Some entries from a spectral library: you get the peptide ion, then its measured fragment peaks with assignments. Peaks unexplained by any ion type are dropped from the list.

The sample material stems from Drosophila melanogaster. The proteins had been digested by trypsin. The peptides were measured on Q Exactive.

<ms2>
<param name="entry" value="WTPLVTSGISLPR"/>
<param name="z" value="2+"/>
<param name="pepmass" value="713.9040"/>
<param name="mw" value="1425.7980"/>
<mz>159.092 175.119 183.149 211.144 213.160 260.139 272.171 288.133 310.212 472.285 498.277 561.335 570.344 642.391 729.426 830.473 929.540 1042.615 1139.674</mz>
<height>0.17 0.22 0.34 0.41 0.03 0.10 0.11 0.11 0.17 0.10 0.03 0.04 0.49 0.20 0.26 0.93 0.70 0.17 1.00</height>
<assignment>"imm. W" "y1" "int PL-CO" "int PL" "int LV" "a2" "y2" "b2" "int PLV" "y4" "b4" "y11-H2O++" "y11++" "y6" "y7" "y8" "y9" "y10" "y11"</assignment>
</ms2>
Certainty: 0.99

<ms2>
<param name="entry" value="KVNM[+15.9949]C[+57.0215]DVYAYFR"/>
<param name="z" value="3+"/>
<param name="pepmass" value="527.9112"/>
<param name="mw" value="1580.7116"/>
<mz>120.081 133.043 136.076 158.092 175.119 207.113 228.172 235.108 245.128 262.086 276.065 283.144 305.161 311.141 322.187 325.188 342.213 382.657 398.173 423.102 425.251 468.224 485.251 489.248 537.141 556.285 702.318 719.352 747.273 764.307 799.372 818.421 835.383 863.376</mz>
<height>0.18 0.02 1.00 0.04 0.23 0.15 0.02 0.15 0.03 0.06 0.05 0.07 0.14 0.03 0.14 0.03 0.03 0.02 0.02 0.02 0.06 0.05 0.49 0.04 0.08 0.85 0.07 0.95 0.02 0.54 0.05 0.06 0.06 0.28</height>
<assignment>"imm. F" "imm. C(cam)" "imm. Y" "y1-NH3" "y1" "int YA-CO" "b2" "int YA" "b4++" "int NM[+15.9949]" "int C[+57.0215]D" "int YF-CO" "y2-NH3" "int YF" "y2" "b3-NH3" "b3" "b6++" "int YAY" "int M[+15.9949]C[+57.0215]D" "b4-CH4SO" "y3-NH3" "y3" "b4" "int NM[+15.9949]C[+57.0215]D" "y4" "y5-NH3" "y5" "b6-NH3" "b6" "b7-CH4SO" "y6" "a7" "b7"</assignment>
</ms2>
Certainty: 0.99

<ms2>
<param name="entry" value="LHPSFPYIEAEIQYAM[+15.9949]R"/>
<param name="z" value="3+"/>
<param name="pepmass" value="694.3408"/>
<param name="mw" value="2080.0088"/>
<mz>101.070 102.055 110.071 120.081 136.076 175.119 251.150 492.254 556.254 564.288 582.300 684.310 733.401 797.391 842.413 926.433 955.507 997.468</mz>
<height>0.23 0.59 0.29 0.65 0.45 0.69 0.44 0.38 0.50 0.17 0.42 0.93 0.18 0.51 1.00 0.46 0.13 0.26</height>
<assignment>"imm. Q" "imm. E" "imm. H" "imm. F" "imm. Y" "y1" "b2" "y4-CH4SO" "y4" "b5-H2O" "b5" "y5" "y6-CH4SO" "y6" "b7" "y7" "b8" "y8"</assignment>
</ms2>
Certainty: 0.99

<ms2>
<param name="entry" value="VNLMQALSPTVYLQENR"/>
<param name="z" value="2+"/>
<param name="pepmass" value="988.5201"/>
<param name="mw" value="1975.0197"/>
<mz>104.054 136.076 175.119 201.123 214.119 260.107 289.161 327.203 331.142 359.172 418.205 444.226 546.261 640.308 657.341 659.344 822.411 857.458 1119.581 1206.610 1319.697 1390.745 1518.786 1519.778</mz>
<height>0.03 0.05 0.08 0.03 0.29 0.03 0.04 0.39 0.04 0.02 0.03 0.03 0.04 0.03 0.05 0.05 0.16 0.04 1.00 0.98 0.30 0.27 0.04 0.05</height>
<assignment>"imm. M" "imm. Y" "y1" "int LS" "b2" "int MQ" "y2" "b3" "int MQA" "int NLM" "y3" "int LMQA" "y4" "b6-NH3" "b6" "y5" "y6" "b8" "y9" "y10" "y11" "y12" "y13" "y13 13C"</assignment>
</ms2>
Certainty: 0.99

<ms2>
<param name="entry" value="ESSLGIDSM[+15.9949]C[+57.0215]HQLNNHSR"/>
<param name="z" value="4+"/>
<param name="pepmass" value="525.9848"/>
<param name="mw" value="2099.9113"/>
<mz>102.055 110.071 175.118 199.071 262.151 286.102 456.211 562.245 583.269 627.291 668.302 700.299 740.374 749.300 868.438 1450.618 1514.630 1684.712</mz>
<height>0.07 0.16 0.09 0.08 0.09 0.09 0.05 0.06 0.08 0.07 0.11 0.29 0.11 0.09 0.15 0.63 1.00 0.27</height>
<assignment>"a1" "imm. H" "y1" "b2-H2O" "y2" "b3-H2O" "b5-H2O" "y14+++" "y9++" "y5" "y11-CH4SO++" "y11++" "y6" "y12-NH3++" "y7" "y12-CH4SO" "y12" "y14"</assignment>
</ms2>
Certainty: 0.99